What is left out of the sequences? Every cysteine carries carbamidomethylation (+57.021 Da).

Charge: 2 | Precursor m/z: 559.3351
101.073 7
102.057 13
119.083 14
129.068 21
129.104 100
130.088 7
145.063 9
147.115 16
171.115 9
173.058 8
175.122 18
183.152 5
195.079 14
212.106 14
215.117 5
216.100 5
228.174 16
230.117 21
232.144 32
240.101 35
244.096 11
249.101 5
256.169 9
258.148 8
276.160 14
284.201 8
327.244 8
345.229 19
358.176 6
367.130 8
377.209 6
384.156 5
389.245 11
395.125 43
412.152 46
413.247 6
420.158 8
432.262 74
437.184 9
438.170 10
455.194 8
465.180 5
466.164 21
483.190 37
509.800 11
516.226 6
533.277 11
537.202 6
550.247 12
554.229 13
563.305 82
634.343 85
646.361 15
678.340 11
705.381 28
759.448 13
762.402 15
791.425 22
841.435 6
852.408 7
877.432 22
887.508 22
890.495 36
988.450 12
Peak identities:
- 102.057: immonium E
- 129.104: y1-H2O
- 130.088: y1-NH3
- 147.115: y1
- 228.174: b2
- 258.148: y2-H2O
- 276.160: y2
- 327.244: b3
- 377.209: y3
- 413.247: b8-NH3++
- 509.800: y9++
- 678.340: y6
- 791.425: y7
- 890.495: y8
Putative IDs:
1. VKVLSVDTEK	0.90
Mods: none | Precursor error: +14.8 ppm | Matched intensity: 23% | Backbone bonds with an ion: 7 of 9 | Stretches of unproven order: S5-D7
Probable second peptide in the scan: TQQLLQETR (2+, m/z 558.81): y1 175.122, b2 230.117, b3 358.176, y4 533.277, y5 646.361, y6 759.448, y7 887.508

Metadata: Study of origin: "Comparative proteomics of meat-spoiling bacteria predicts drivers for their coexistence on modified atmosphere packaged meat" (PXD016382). Experimental condition: material: bacterial cells; medium: meat simulation medium; time: exponential growth phase. Proteolytic enzyme: trypsin. MS2 spectra: HCD, acquired on Q Exactive HF-X.